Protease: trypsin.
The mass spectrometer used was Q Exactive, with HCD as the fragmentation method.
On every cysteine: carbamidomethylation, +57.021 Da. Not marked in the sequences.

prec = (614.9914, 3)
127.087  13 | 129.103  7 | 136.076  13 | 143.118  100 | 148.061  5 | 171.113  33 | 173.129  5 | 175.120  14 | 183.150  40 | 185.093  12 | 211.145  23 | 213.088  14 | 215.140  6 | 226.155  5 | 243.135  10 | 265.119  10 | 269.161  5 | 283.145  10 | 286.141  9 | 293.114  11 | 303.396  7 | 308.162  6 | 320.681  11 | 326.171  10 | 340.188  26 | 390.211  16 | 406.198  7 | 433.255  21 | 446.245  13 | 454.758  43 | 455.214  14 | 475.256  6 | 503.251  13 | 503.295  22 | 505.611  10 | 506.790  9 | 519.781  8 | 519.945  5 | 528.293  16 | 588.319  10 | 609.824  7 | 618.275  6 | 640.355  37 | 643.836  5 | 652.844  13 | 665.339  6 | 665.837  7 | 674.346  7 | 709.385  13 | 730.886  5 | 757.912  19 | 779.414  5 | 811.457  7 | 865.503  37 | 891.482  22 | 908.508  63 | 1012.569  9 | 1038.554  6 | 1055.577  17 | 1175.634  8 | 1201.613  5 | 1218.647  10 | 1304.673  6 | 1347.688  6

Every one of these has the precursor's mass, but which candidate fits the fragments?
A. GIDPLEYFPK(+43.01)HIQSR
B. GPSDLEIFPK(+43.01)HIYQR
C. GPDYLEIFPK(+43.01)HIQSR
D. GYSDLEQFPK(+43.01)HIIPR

Option A.

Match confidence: probable
Marked peaks: 136.076 imm(Y), 143.118 a2+, 171.113 b2+, 175.120 y1+, 183.150 PL-CO internal, 185.093 DP-CO internal, 211.145 PL internal, 213.088 DP internal, 215.140 LE-CO internal, 243.135 LE internal, 265.119 EY-CO internal, 269.161 PK(+43.01) internal, 286.141 b3+, 293.114 EY internal, 320.681 y5++, 326.171 IDP internal, 340.188 PLE internal, 390.211 y3+, 406.198 LEY internal, 446.245 y7-NH3++, 454.758 y7++, 455.214 DPLE internal, 503.251 PLEY internal, 503.295 y4+, 519.781 y8-NH3++, 519.945 y12+++, 528.293 y8++, 609.824 y9++, 640.355 y5+, 665.339 y10-H2O++, 665.837 y10-NH3++, 674.346 y10++, 730.886 y11++, 779.414 y12++, 811.457 y6+, 891.482 y7-NH3+, 908.508 y7+, 1038.554 y8-NH3+, 1055.577 y8+, 1201.613 y9-NH3+, 1218.647 y9+, 1347.688 y10+